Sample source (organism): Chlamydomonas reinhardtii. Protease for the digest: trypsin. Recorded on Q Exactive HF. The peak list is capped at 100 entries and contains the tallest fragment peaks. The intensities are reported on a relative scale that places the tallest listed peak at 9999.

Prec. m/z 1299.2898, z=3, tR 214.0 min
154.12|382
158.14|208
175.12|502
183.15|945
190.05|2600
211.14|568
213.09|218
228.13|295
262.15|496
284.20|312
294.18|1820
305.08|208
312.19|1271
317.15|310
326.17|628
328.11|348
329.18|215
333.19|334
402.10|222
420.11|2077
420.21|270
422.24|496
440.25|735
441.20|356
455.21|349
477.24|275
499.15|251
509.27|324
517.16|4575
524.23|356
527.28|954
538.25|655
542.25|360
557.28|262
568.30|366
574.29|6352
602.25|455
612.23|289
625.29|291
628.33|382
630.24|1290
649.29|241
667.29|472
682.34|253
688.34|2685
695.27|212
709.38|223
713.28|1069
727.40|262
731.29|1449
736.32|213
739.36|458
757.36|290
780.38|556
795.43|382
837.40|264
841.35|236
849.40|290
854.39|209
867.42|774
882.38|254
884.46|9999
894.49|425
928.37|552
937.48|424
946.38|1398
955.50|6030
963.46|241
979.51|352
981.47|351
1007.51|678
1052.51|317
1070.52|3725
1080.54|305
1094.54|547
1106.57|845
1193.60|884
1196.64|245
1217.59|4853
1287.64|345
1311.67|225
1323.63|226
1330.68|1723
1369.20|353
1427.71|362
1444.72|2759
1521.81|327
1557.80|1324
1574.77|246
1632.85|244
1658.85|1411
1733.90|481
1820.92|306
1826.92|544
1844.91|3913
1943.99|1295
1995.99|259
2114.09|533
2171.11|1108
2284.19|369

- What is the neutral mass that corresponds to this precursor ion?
  Neutral mass: 3894.848 Da; formula: (m/z − 1.00728) × 3.

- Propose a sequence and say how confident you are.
  [Acetyl]-M[Oxidation]DDPLTQSPDPLDELGGLVGETLNLFDAPVNPGSASR - 99%

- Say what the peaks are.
  y1 (175.12) | y2 (262.15) | y3 (333.19) | y5 (477.24) | y6 (574.29) | y7 (688.34) | y9 (884.46) | y10 (955.50) | y11 (1070.52) | y12 (1217.59) | y13 (1330.68) | y14 (1444.72) | y15 (1557.80) | y16 (1658.85) | y18 (1844.91) | y19 (1943.99) | y21 (2114.09) | y22 (2171.11) | y23 (2284.19) | b1 (190.05) | b2 (305.08) | b3 (420.11) | b4 (517.16) | b5 (630.24) | b6 (731.29) | b8 (946.38) | y10-H2O (937.48) | y11-H2O (1052.51) | y18-H2O (1826.92) | y31-NH3^2 (1574.77) | b3-H2O (402.10) | b4-H2O (499.15) | b5-H2O (612.23) | b6-CH4SO (667.29) | b6-H2O (713.28) | b8-CH4SO (882.38) | b8-H2O (928.37) | a5 (602.25) | int(PL-CO) (183.15) | int(PL) (211.14) | int(DP) (213.09) | int(LN) (228.13) | int(PLT-H2O) (294.18) | int(PLT) (312.19) | int(TQS) (317.15) | int(DPL) (326.17) | int(DDP) (328.11) | int(TLN) (329.18) | int(PLTQ) (440.25) | int(DDPL) (441.20) | int(PLDE) (455.21) | int(PLTQS) (527.28) | int(PDPLD) (538.25) | int(PLDEL) (568.30)

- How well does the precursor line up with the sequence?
  Theoretical m/z 1299.2896; mass error +0.2 ppm.

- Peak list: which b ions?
  b1, b2, b3, b4, b5, b6 and b8.